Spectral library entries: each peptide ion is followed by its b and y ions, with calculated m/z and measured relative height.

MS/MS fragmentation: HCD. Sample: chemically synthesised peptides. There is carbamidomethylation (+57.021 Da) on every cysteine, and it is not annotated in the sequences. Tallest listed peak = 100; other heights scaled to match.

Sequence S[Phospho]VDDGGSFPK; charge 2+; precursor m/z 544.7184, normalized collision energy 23
147.113 17 y1
244.166 37 y2
267.074 8 b2
391.234 11 y3
411.685 7 y8^2
535.287 34 y5
592.309 41 y6
707.336 42 y7
822.363 100 y8
921.431 7 y9

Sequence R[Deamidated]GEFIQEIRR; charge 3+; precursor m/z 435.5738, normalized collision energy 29
175.119 8 y1
222.656 10 y3^2
287.177 3 y4^2
351.206 20 y5^2
407.748 38 y6^2
444.304 3 y3
481.283 90 y7^2
545.804 37 y8^2
565.801 4 b9^2
573.347 1 y4
574.315 100 y9^2
701.405 2 y5

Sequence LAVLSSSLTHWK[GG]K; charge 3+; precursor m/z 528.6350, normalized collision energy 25
147.113 3 y1
185.128 32 b2
284.197 14 b3
389.251 2 y2
397.281 3 b4
507.280 2 y7^2
550.796 11 y8^2
594.312 60 y9^2
650.854 71 y10^2
700.388 100 y11^2
712.389 2 y4
735.907 42 y12^2
813.437 3 y5
926.521 1 y6
1100.585 1 y8
1187.617 3 y9

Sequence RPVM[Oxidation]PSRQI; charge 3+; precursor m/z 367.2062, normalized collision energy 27
250.636 5 b4^2
254.161 14 b2
300.677 5 y5^2
353.230 100 b3
416.262 4 y3
420.729 2 b7^2
484.758 2 b8^2
500.265 4 b4
503.294 6 y4
600.346 85 y5

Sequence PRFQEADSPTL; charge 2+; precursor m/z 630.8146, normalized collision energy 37
132.102 7 y1
233.150 16 y2
254.161 11 b2
329.669 7 b5^2
330.202 26 y3
365.188 5 b6^2
401.230 3 b3
417.234 2 y4
422.701 8 b7^2
466.217 6 b8^2
514.743 3 b9^2
529.288 11 b4
658.331 23 b5
729.368 14 b6
844.395 100 b7
931.427 52 b8
1129.527 3 b10

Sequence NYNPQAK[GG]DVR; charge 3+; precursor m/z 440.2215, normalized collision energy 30
175.119 25 y1
274.187 66 y2
278.114 23 b2
316.180 6 y4^2
351.698 8 y5^2
389.214 35 y3
392.156 14 b3
415.728 5 y6^2
464.254 100 y7^2
521.275 6 y8^2
602.807 6 y9^2
631.352 23 y4
702.389 49 y5
830.448 16 y6
927.501 16 y7

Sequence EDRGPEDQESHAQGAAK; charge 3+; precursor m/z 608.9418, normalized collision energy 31
147.113 57 y1
218.150 36 y2
341.685 36 y7^2
346.208 14 y4
385.201 50 y8^2
401.178 14 b3
449.723 7 y9^2
458.199 7 b4
464.194 14 b8^2
474.267 14 y5
513.752 36 y10^2
528.715 14 b9^2
545.304 71 y6
555.252 14 b5
571.265 14 y11^2
640.761 50 b11^2
676.279 43 b12^2
682.363 43 y7
684.295 36 b6
712.824 7 y14^2
740.308 43 b13^2
768.819 71 b14^2
769.395 36 y8
799.322 100 b7
804.338 100 b15^2
839.856 50 b16^2
898.438 21 y9
927.380 36 b8
1056.423 29 b9
1143.455 43 b10
1280.514 14 b11